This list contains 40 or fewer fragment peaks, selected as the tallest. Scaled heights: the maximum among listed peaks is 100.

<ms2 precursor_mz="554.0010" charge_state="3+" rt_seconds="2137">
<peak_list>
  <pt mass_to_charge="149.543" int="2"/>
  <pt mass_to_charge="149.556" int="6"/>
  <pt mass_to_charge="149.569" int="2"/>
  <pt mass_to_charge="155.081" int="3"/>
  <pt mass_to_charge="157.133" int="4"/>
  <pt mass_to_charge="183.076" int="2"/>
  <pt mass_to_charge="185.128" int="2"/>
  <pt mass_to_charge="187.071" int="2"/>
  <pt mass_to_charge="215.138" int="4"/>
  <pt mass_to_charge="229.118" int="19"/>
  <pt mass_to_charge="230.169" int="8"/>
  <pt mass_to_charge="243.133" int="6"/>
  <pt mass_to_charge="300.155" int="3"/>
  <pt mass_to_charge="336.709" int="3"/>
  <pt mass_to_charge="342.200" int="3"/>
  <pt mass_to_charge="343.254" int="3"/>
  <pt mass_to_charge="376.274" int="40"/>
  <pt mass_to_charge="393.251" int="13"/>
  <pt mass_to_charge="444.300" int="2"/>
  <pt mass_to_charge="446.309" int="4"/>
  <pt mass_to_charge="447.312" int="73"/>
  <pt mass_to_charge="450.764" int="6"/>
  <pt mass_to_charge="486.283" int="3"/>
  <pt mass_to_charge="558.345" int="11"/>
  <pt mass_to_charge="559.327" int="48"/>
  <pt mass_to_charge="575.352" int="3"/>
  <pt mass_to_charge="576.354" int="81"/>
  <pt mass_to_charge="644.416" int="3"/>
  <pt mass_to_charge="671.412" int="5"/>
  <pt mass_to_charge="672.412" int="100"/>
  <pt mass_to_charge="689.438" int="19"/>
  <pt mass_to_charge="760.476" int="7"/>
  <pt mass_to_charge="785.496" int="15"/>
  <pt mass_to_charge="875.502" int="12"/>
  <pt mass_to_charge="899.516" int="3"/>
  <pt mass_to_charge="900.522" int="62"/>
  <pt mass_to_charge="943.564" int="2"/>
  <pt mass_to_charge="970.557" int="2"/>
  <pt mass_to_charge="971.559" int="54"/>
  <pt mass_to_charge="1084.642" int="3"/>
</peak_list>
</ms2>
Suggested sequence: [TMT6plex]-ITDIIN[Deamidated]ALEAK[TMT6plex]
Conf.: 99%
Mods: a TMT 6/10/11-plex tag on the N-terminus, deamidation on N6 and a TMT 6/10/11-plex tag on K11
Molecular formula: C69[13C]8H132N14[15N]2O23
Mass error: -2.9 ppm
Share of listed intensity explained: 92%
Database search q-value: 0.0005
Organism: Chaetomium thermophilum
Neutral mass: 1658.981 Da
Labelled peaks:
157.133: internal-AL-CO
185.128: internal-AL
187.071: internal-N[Deamidated]A
215.138: internal-LE-CO
229.118: internal-DI
230.169: intact tag
243.133: internal-LE
300.155: internal-IN[Deamidated]A
336.709: y4-NH3^2
342.200: internal-DII
343.254: b1
376.274: y1
444.300: b2
447.312: y2
486.283: y7-NH3^2
558.345: y3-H2O
559.327: b3
576.354: y3
644.416: a4
672.412: b4
689.438: y4
760.476: y5
785.496: b5
875.502: y6
900.522: b6
943.564: a7
971.559: b7
1084.642: b8

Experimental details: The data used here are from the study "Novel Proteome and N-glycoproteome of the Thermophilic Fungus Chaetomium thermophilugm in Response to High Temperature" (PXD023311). The origin of the sample is Thermochaetoides thermophila. Protease for the digest: trypsin. Run on Q Exactive Plus, fragmented with HCD.